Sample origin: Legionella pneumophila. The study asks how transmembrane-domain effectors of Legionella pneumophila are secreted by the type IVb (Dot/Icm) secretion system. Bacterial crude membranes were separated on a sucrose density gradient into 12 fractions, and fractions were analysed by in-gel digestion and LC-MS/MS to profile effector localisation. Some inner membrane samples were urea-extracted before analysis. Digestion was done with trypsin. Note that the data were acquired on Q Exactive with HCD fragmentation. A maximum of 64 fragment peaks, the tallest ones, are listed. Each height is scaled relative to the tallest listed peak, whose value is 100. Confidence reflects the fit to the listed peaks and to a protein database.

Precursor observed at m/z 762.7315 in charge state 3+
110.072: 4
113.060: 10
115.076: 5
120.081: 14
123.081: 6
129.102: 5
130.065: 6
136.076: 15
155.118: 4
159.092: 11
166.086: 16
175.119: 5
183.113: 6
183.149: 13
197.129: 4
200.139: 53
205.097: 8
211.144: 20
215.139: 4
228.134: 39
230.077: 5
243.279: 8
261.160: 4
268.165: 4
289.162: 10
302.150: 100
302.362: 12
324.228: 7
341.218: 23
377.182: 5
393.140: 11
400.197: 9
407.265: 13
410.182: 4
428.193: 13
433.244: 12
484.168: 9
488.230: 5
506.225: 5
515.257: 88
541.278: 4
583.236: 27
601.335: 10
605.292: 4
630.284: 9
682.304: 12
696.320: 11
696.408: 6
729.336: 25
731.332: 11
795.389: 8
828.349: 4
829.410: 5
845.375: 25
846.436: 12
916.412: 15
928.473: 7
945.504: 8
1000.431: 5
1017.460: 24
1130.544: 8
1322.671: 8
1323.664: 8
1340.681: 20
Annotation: 175.119 -> y1; 289.162 -> y2; 515.257 -> y4; 630.284 -> y5; 731.332 -> y6; 845.375 -> y7; 916.412 -> y8; 1017.460 -> y9; 1130.544 -> y10; 1340.681 -> y12; 228.134 -> b2; 341.218 -> b3; 846.436 -> b7; 945.504 -> b8; 400.197 -> y3-18; 828.349 -> y7-17; 1000.431 -> y9-17; 1322.671 -> y12-18; 1323.664 -> y12-17; 829.410 -> b7-17; 928.473 -> b8-17; 200.139 -> a2; 183.149 -> int(PL-28); 197.129 -> int(VP); 211.144 -> int(PL); 215.139 -> int(LT); 230.077 -> int(DN); 324.228 -> int(PLL); 377.182 -> int(NYV); 393.140 -> int(DNY); 506.225 -> int(LDNY); 136.076 -> immonium Y
Top candidate: NILLDNYVPLLTANTDPENR with an M+1 precursor - 60% or NILLNDYVPLLTANTDPENR with an M+1 precursor - 30%